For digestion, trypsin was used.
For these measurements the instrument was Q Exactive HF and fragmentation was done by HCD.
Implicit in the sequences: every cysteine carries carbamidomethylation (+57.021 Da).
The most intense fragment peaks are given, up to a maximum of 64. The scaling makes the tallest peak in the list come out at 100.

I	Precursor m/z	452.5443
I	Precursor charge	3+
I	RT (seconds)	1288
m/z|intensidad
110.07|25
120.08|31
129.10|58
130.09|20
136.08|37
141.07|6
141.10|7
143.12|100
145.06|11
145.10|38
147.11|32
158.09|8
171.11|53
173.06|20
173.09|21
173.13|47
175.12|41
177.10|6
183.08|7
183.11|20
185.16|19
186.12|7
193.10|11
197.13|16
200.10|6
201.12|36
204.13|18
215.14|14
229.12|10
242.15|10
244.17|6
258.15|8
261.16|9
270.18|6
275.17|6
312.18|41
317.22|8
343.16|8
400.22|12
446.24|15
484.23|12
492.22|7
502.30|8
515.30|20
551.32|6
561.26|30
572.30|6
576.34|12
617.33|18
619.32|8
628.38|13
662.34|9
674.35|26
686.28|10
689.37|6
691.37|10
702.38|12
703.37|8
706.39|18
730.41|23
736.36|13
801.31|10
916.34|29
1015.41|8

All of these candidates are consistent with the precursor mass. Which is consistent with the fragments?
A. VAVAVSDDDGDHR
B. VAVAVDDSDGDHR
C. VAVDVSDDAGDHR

VAVAVDDSDGDHR, choice B. Matches (b and y ions) = 7 for A, 9 for B and 5 for C.

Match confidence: 99%
Fragment annotation:
110.07,imm H
143.12,a2
158.09,y1-NH3
171.11,b2
175.12,y1
242.15,int(AVA)
270.18,b3
312.18,y2
484.23,y4
686.28,y6
801.31,y7
916.34,y8
1015.41,y9